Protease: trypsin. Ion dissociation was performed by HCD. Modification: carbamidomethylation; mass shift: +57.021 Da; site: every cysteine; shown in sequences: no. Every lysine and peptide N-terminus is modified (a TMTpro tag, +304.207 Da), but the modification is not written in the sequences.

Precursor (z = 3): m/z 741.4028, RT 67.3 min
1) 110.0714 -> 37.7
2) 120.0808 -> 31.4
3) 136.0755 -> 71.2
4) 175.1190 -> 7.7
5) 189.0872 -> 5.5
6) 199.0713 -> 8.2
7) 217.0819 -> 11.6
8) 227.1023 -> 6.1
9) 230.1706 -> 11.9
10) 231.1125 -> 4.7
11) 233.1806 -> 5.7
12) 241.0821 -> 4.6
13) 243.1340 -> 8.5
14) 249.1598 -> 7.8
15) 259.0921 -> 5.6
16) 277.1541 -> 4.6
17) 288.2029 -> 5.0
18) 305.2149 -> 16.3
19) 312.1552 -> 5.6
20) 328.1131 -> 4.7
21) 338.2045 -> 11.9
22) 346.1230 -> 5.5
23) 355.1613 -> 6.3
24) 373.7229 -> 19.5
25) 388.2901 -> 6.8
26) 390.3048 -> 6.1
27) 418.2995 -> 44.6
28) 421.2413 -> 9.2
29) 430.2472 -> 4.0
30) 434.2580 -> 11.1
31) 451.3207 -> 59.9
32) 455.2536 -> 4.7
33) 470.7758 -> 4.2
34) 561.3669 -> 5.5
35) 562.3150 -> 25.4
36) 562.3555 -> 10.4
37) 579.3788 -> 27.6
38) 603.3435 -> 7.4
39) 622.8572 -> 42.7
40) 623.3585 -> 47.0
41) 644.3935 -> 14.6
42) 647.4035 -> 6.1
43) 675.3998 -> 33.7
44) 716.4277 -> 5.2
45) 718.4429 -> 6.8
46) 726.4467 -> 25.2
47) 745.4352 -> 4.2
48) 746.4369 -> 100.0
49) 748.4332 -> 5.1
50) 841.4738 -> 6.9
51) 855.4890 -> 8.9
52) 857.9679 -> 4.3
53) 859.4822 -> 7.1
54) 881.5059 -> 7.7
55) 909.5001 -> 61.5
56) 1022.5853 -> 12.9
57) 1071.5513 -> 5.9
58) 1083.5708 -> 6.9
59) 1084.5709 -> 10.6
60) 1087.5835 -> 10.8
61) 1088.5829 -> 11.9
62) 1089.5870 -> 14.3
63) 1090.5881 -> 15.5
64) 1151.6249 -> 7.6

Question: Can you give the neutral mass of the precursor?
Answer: A neutral mass of 2221.187 Da follows from (m/z − 1.00728) × 3.

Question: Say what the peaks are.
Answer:
m/z 451.3207: y1
m/z 579.3788: y2
m/z 726.4467: y3
m/z 855.4890: y4
m/z 434.2580: b1
m/z 562.3150: b2
m/z 675.3998: b3
m/z 746.4369: b4
m/z 909.5001: b5
m/z 1022.5853: b6
m/z 1151.6249: b7
m/z 561.3669: y2-H2O
m/z 562.3555: y2-NH3
m/z 647.4035: a3
m/z 718.4429: a4
m/z 881.5059: a5
m/z 189.0872: int(ES-CO)
m/z 199.0713: int(ES-H2O)
m/z 217.0819: int(ES)
m/z 241.0821: int(EE-H2O)
m/z 243.1340: int(LE)
m/z 249.1598: int(YL-CO)
m/z 259.0921: int(EE)
m/z 277.1541: int(YL)
m/z 328.1131: int(ESE-H2O)
m/z 346.1230: int(ESE)
m/z 120.0808: imm F
m/z 136.0755: imm Y
m/z 305.2149: intact tag

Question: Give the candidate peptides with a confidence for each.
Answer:
1. EQLAYLESEEFQK: 99%

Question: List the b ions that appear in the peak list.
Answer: b1, b2, b3, b4, b5, b6 and b7.

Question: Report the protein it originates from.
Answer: Protein MCM10 homolog (MCM10, Q7L590), residues 721 to 733.